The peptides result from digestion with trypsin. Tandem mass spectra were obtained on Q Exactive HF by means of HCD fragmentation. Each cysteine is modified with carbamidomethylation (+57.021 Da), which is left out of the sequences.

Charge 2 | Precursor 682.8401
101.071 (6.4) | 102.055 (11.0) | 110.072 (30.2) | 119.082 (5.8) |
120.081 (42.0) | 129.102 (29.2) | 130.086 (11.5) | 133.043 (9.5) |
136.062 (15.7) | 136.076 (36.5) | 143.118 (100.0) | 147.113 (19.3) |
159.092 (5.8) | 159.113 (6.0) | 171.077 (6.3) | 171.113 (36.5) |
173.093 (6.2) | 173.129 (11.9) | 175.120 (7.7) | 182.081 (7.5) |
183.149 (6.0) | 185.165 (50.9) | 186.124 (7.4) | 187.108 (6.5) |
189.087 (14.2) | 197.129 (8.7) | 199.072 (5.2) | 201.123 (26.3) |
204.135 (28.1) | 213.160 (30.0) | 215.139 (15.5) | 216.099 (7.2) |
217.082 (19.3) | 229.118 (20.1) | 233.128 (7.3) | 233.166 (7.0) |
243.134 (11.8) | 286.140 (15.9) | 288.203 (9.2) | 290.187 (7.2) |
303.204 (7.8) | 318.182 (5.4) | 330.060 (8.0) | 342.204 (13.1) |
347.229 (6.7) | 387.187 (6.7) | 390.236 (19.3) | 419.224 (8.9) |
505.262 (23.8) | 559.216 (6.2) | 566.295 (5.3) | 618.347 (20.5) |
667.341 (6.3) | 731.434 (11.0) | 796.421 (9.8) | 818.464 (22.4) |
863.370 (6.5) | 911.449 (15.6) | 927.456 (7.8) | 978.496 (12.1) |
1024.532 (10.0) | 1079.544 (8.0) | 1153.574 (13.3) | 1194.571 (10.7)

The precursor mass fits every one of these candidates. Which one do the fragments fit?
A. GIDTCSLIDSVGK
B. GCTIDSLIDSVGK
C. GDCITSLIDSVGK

A fits best. The matched b and y ions number 14 for A, 8 for B and 8 for C.

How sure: very high, 99%
Fragment matches: 143.118 -> a2, 171.113 -> b2, 129.102 -> y1-H2O, 204.135 -> y2, 505.262 -> y5, 818.464 -> y8, 618.347 -> y6, 147.113 -> y1, 390.236 -> y4, 286.140 -> b3, 978.496 -> y9, 130.086 -> y1-NH3, 731.434 -> y7, 1194.571 -> y11, 133.043 -> imm C(cam), 1079.544 -> y10, 303.204 -> y3, 186.124 -> y2-H2O, 387.187 -> b4, 187.108 -> y2-NH3
Likely co-fragmented peptide: LVEIDSSFQSLK [z=2] - 213.160 -> b2, 342.204 -> b3, 347.229 -> y3, 796.421 -> y7, 911.449 -> y8, 1024.532 -> y9, 1153.574 -> y10